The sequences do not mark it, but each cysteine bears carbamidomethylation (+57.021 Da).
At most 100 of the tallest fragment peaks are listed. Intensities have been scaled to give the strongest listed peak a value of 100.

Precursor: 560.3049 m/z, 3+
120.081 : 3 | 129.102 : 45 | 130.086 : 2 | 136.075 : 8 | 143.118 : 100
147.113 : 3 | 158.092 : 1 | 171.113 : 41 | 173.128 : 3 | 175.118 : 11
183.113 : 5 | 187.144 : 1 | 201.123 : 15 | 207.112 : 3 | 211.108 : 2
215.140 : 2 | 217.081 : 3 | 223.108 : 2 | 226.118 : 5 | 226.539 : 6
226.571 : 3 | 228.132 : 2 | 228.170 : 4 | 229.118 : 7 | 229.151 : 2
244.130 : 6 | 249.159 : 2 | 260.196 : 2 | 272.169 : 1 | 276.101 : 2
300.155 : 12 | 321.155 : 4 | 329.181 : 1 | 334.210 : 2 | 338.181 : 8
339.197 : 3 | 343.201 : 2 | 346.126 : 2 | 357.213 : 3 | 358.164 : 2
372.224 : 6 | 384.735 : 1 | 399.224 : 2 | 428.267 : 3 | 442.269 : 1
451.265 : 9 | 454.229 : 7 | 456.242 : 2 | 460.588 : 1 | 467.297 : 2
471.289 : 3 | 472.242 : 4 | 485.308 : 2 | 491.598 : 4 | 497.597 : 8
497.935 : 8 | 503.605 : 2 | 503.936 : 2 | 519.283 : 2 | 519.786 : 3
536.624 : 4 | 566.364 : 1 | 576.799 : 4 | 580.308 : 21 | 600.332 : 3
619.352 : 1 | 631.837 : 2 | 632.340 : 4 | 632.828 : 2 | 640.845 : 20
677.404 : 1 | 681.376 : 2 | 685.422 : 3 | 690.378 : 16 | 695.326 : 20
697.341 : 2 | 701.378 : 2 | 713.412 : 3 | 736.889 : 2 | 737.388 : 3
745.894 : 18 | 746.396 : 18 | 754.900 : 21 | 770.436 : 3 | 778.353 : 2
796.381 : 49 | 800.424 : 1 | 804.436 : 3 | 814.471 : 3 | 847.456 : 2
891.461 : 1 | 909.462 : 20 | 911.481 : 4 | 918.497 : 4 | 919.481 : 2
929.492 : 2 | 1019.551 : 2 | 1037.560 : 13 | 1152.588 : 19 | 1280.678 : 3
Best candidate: AVEVKDKITDEIYR
Certainty: secure
Modifications: none | Formula: C74H123N19O25 | Theoretical neutral mass: 1677.8938 Da | Mass error: -0.5 ppm | Protein: Aldo/keto reductase (CBS1_02535, A0ABX5QQV1) | Position in protein: 298-311 | Species: Fervidobacterium changbaicum
Marked peaks:
  175.118 y1
  338.181 y2
  451.265 y3
  580.308 y4
  796.381 y6
  909.462 y7
  1037.560 y8
  519.283 y8^2+
  1152.588 y9
  576.799 y9^2+
  1280.678 y10
  640.845 y10^2+
  690.378 y11^2+
  460.588 y11^3+
  754.900 y12^2+
  503.605 y12^3+
  804.436 y13^2+
  536.624 y13^3+
  171.113 b2
  300.155 b3
  399.224 b4
  770.436 b7
  442.269 b8^2+
  158.092 y1-17
  321.155 y2-17
  891.461 y7-18
  1019.551 y8-18
  631.837 y10-18^2+
  681.376 y11-18^2+
  745.894 y12-18^2+
  143.118 a2
  187.144 int(IT-28)
  201.123 int(VE-28)
  211.108 int(VE-18)
  215.140 int(IT)
  217.081 int(TD)
  228.170 int(VK)
  229.118 int(VE)
  244.130 int(KD)
  346.126 int(TDE)
  357.213 int(EVK)
  372.224 int(KDK)
  471.289 int(VKDK)
  472.242 int(EVKD)
  485.308 int(KDKI)
  136.075 immonium Y
  503.936 y12^3+ isotope
  746.396 y12-18^2+ isotope

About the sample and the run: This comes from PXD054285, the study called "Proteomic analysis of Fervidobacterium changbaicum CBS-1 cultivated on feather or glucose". Material from Fervidobacterium changbaicum was analysed. The protease used was trypsin. Measurements were performed with Orbitrap Exploris 480 as the instrument.